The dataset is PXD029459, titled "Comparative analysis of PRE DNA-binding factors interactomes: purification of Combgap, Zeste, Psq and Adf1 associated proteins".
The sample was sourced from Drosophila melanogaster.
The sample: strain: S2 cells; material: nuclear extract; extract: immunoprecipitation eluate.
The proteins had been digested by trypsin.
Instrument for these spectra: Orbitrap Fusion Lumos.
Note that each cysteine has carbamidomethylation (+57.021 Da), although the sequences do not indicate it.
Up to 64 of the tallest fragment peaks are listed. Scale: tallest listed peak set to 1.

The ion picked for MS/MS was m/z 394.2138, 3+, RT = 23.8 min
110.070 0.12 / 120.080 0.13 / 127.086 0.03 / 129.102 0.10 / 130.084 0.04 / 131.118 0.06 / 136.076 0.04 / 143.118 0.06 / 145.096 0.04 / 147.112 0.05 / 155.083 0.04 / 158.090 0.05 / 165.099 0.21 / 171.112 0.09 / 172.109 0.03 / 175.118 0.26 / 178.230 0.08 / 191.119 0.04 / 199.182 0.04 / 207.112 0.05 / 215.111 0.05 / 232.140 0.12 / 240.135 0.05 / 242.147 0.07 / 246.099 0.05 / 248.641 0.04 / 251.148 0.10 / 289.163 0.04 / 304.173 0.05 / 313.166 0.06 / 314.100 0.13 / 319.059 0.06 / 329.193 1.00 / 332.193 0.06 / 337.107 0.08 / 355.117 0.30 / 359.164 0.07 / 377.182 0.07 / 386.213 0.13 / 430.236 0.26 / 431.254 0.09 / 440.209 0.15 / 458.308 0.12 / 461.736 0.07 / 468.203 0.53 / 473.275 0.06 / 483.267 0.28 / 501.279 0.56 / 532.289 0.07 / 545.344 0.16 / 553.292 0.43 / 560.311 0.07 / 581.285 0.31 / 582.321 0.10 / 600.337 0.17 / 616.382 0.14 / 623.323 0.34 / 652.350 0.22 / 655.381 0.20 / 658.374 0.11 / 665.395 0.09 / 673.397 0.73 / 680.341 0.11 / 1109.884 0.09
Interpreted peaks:
110.070,imm(H)
127.086,internal PG-CO
143.118,internal VA-CO
155.083,internal PG
158.090,y1-NH3
165.099,y3^2
171.112,internal VA
175.118,y1
207.112,y4-NH3^2
215.111,y2-NH3
232.140,y2
251.148,y5^2
329.193,y3
337.107,b3-H2O
355.117,b3
430.236,y4
440.209,a4
468.203,b4
483.267,y5-H2O
501.279,y5
553.292,y10-H2O^2
581.285,b5
600.337,y6
Candidate sequences:
1. GCHLIVATPGR (very strong, 99%)
PTMs: only the fixed ones; Theoretical neutral mass: 1179.6183 Da; Precursor error: +1.1 ppm; Explained intensity: 55%; Cleavages seen: 8 of 10; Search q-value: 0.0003; Neutral mass: 1179.620 Da; Stretches of unproven order: G1-H3